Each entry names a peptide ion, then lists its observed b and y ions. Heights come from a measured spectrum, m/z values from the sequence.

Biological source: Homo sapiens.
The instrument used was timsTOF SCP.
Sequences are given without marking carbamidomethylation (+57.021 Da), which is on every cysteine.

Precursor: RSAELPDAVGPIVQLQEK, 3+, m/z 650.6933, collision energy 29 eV
404.214 = 33 y3, 420.714 = 100 b8++, 444.220 = 44 b4, 470.248 = 60 b9++, 477.785 = 84 y8++, 498.759 = 85 b10++,
506.295 = 43 y9++, 517.298 = 30 y4, 557.304 = 24 b5, 603.828 = 49 b12++, 645.357 = 61 y5, 697.388 = 62 y13++,
744.425 = 57 y6, 769.384 = 60 b7, 773.933 = 58 b15++, 840.421 = 42 b8, 939.489 = 51 b9, 954.562 = 39 y8,
996.511 = 46 b10, 1011.583 = 60 y9

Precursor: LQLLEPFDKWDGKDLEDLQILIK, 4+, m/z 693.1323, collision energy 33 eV
242.150 = 40 b2, 355.234 = 66 b3, 373.281 = 55 y3, 468.318 = 55 b4, 486.365 = 62 y4, 597.361 = 45 b5,
614.424 = 55 y5, 692.906 = 47 y12++, 693.359 = 97 b11++, 727.508 = 58 y6, 842.535 = 44 y7, 843.459 = 100 y14++,
1084.661 = 66 y9, 1087.081 = 62 y18++

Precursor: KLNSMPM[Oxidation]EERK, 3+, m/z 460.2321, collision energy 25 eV
303.214 = 22 y2, 403.197 = 46 y6++, 432.257 = 32 y3, 443.261 = 36 b4, 561.299 = 38 y4, 569.255 = 40 y9++,
574.302 = 100 b5, 616.792 = 93 b10++, 625.797 = 44 y10++, 708.334 = 45 y5, 805.387 = 38 y6, 818.390 = 36 b7,
936.428 = 23 y7

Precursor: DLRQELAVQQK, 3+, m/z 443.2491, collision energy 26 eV
275.171 = 54 y2, 385.219 = 49 b3, 403.230 = 52 y3, 463.259 = 100 b8++, 502.298 = 66 y4, 527.288 = 47 b9++,
550.315 = 59 y9++, 573.336 = 48 y5, 642.321 = 39 b5, 815.462 = 6 y7, 826.442 = 33 b7